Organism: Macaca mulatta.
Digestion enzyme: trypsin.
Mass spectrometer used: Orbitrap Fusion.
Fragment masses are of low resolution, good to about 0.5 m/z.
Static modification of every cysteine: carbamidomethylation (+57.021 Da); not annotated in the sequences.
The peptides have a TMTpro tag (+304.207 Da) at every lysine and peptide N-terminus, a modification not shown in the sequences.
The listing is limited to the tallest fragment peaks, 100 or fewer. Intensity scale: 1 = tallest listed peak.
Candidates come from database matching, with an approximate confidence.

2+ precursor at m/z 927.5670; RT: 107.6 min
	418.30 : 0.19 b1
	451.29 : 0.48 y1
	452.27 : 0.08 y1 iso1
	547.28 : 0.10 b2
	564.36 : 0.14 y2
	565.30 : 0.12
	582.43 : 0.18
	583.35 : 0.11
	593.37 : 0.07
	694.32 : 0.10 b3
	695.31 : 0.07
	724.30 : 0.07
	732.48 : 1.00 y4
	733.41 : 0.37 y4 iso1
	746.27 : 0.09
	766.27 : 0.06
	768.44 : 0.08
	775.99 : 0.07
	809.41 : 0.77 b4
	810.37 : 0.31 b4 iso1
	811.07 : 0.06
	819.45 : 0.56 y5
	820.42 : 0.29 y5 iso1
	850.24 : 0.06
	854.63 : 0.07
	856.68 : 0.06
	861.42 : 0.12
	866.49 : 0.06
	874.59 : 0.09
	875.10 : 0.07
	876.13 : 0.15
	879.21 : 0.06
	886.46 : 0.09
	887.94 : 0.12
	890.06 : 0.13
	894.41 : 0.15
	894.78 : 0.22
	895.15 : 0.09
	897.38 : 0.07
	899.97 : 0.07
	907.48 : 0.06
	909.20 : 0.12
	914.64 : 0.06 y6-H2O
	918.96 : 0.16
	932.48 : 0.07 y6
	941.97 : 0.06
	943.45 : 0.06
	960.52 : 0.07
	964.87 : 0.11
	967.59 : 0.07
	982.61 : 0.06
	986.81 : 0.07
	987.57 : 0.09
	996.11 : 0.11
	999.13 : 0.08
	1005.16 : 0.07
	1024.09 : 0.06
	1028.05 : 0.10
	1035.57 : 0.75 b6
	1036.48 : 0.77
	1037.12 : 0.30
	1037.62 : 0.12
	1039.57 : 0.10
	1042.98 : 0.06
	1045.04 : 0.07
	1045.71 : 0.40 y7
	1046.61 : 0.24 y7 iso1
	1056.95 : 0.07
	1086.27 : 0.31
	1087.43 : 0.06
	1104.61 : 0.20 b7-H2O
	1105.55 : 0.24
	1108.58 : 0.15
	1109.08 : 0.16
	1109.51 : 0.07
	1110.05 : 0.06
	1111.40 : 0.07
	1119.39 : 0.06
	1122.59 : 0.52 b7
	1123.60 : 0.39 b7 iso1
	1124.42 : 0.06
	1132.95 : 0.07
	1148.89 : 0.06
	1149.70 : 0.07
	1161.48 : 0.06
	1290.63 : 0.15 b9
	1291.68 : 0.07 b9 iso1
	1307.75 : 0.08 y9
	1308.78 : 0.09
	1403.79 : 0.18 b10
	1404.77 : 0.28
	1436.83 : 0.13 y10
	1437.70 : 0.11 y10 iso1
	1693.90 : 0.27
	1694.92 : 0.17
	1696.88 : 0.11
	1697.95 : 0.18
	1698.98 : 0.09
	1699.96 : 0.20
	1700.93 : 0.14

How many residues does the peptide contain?
It has 11 residues.

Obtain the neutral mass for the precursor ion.
Subtract 1.00728 from the m/z and multiply the result by 2: 1853.119 Da.

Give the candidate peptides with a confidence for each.
1. LEFDLLSPAIK (very strong, 99%)

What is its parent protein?
BPI fold-containing family B member 1 (BPIFB1, A0A5F8A3R2), residues 277 to 287 (other genes whose proteins hold it: 1).

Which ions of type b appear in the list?
b1, b2, b3, b4, b6, b7, b9 and b10.